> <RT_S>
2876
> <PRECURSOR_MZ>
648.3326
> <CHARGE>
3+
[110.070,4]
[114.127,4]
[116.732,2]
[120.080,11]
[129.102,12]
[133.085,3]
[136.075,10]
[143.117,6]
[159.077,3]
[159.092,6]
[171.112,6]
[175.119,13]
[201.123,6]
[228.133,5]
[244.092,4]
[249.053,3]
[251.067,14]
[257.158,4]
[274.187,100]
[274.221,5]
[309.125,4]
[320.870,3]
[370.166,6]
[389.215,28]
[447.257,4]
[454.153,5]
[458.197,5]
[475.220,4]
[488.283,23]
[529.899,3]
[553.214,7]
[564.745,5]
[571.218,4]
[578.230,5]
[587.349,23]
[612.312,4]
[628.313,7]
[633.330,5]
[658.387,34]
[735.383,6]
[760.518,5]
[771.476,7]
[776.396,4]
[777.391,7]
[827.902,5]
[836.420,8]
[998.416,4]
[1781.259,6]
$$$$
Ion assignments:
  175.119 y1
  274.187 y2
  389.215 y3
  488.283 y4
  587.349 y5
  658.387 y6
  771.476 y7
  612.312 y11 2+
  735.383 y13 2+
  836.420 y15 2+
  159.077 b2
  257.158 y2-NH3
  827.902 y15-NH3 2+
  143.117 internal GI-CO
  171.112 internal GI
  201.123 internal IS
  120.080 imm. F
Match: TGISDVFAKNDLAVVDVR + an aluminium ion in place of three protons (+23.958 Da) (site open) [very likely]
Organism: Homo sapiens
Precursor neutral mass: 1941.976 Da

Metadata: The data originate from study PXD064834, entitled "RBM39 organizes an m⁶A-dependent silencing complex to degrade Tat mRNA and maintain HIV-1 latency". Organism of origin: Homo sapiens. The study looks for host proteins that bind HIV-1 Tat RNA and help maintain latency. In latently infected J-Lat 10.6 cells, a biotinylated Tat-specific RNA probe was used for pull-down and compared with a control RNA probe. Bound proteins were identified by LC-MS/MS. Experimental condition: strain: J-Lat 10.6 (latently HIV-1-infected Jurkat); material: cell lysate; extract: RNA pull-down eluate. Enzyme: trypsin. Note that the data were acquired on Orbitrap Fusion Lumos with HCD fragmentation.